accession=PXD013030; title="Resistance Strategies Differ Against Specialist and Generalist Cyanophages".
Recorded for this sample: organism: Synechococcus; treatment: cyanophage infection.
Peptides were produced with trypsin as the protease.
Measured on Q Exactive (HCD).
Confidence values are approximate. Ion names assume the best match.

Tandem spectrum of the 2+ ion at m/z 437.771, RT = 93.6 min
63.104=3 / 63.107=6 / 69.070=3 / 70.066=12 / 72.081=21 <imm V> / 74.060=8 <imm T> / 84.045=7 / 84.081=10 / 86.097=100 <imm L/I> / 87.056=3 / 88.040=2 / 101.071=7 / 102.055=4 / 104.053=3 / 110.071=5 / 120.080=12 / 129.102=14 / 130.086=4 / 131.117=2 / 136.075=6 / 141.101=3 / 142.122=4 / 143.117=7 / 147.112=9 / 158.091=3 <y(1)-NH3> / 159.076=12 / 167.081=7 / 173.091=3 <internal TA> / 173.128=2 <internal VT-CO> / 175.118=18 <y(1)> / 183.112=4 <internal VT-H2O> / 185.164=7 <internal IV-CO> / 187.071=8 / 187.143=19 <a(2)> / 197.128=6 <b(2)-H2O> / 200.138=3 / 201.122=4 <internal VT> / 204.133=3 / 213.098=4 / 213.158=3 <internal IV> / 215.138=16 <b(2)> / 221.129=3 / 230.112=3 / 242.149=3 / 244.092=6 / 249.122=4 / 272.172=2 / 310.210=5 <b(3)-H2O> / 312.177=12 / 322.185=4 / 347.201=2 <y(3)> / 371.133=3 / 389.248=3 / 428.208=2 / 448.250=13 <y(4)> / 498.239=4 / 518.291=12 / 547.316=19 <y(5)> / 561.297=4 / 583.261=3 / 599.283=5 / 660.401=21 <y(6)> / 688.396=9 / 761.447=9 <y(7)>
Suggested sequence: ITIVTTAR (secure, 99%)
Modifications: none
Elemental formula: C38H71N11O12
Cleavages seen: 6 of 7
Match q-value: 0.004
Specificity: one end was not made by the enzyme
Stretches of unproven order: T6-A7